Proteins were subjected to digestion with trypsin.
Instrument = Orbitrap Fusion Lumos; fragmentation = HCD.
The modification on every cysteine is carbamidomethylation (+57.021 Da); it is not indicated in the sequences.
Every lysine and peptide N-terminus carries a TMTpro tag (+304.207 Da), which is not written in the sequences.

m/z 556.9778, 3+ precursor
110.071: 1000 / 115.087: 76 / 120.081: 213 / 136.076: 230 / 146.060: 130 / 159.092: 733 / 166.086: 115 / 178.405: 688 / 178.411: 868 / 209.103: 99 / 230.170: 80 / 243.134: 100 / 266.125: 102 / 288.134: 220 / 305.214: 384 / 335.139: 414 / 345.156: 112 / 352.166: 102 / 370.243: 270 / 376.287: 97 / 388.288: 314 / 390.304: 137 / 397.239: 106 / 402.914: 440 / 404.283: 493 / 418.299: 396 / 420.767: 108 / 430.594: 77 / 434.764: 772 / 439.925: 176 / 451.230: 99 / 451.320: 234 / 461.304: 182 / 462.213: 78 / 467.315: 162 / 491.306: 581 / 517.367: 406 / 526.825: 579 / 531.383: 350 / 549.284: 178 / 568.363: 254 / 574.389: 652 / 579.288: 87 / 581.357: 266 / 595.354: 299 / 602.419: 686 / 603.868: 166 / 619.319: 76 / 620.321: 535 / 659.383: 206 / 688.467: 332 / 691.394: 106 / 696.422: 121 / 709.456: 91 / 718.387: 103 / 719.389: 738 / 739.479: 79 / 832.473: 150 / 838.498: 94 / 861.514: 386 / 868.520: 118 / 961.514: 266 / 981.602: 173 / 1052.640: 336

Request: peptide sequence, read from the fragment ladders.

The 3+ precursor ion, m/z 556.9778, has neutral mass 1667.912 Da.

b series, reading in from the N-terminus, initial value a proton (1.007):
b1 418.299: +417.292 = L/I with the terminal +304.21
b2 531.383: +113.084 = L/I
b3 602.419: +71.036 = A
b4 739.479: +137.060 = H
b5 868.520: +129.041 = E
b6 981.602: +113.082 = L/I
b7 1052.640: +71.038 = A
Spacing between the final b ion and MH+ minus water: 598.27 = a stretch that the mass alone does not identify

Putting the steps together: LLAHELA<gap 598.27>. This is not a full sequence. I and L are not distinguished.

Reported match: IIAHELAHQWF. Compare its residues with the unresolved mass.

HQWF accounts for the 598.27 gap (calc. 598.265).
Its calculated mass is 1667.911 Da, and the precursor gives 1667.912.

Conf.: 0.99
Assignments:
110.071 → immonium H
120.081 → immonium F
159.092 → immonium W
166.086 → y1
305.214 → tag ion
352.166 → y2
370.243 → b4++
390.304 → a1
418.299 → b1
434.764 → b5++
451.230 → IAHE internal
462.213 → y3-H2O
491.306 → b6++
526.825 → b7++
531.383 → b2
595.354 → b8++
602.419 → b3
659.383 → b9++
739.479 → b4
868.520 → b5
981.602 → b6
1052.640 → b7